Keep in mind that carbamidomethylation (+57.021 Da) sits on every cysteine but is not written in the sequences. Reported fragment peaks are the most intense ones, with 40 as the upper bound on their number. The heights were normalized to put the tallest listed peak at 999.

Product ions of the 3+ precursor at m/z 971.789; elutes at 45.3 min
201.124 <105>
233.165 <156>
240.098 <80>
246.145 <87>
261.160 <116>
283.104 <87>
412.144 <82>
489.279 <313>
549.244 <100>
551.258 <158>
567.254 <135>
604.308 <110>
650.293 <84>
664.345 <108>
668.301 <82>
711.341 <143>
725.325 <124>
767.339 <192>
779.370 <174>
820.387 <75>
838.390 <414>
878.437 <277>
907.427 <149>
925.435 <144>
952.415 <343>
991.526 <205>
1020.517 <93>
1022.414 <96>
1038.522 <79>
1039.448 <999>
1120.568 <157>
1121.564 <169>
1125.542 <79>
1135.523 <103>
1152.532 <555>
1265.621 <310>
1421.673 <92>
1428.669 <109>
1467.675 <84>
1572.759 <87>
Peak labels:
- y4, 489.279
- y5, 604.308
- y6, 767.339
- y8, 952.415
- y9, 1039.448
- y10, 1152.532
- y11, 1265.621
- y12, 1428.669
- y14, 1572.759
- b6, 567.254
- b7, 668.301
- b8, 725.325
- b9, 838.390
- b10, 925.435
- b11, 1038.522
- b12, 1125.542
- y9-NH3, 1022.414
- y10-NH3, 1135.523
- b6-H2O, 549.244
- b7-H2O, 650.293
- b9-H2O, 820.387
- b10-H2O, 907.427
- b11-H2O, 1020.517
- b16-H2O, 1467.675
- internal-VT, 201.124
Top hit: GHADSVTGLSLSSEGSYLLSNAM[Dioxidation]DNTVR
Probability correct: 0.90
Modifications: dioxidation on M23; Share of listed intensity explained: 70%; Cleavages seen: 16 of 27; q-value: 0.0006; From protein: U5 small nuclear ribonucleoprotein 40 kDa protein (SNRNP40, Q96DI7); Protein positions: 233-260; Order not fixed by the main ion series: G1-V6, S13-E14, G15-S16, N21-A22, N25-R28

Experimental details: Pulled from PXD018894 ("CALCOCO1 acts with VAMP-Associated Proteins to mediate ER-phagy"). Material from Homo sapiens was analysed. Recorded for this sample: strain: Flp-In T-REx HEK293; material: cell lysate; genotype: stable expression of EGFP-CALCOCO1; treatment: bait: EGFP-CALCOCO1; extract: GFP immunoprecipitate. The peptides come from proteins digested with trypsin. Fragmentation: HCD; instrument: Q Exactive.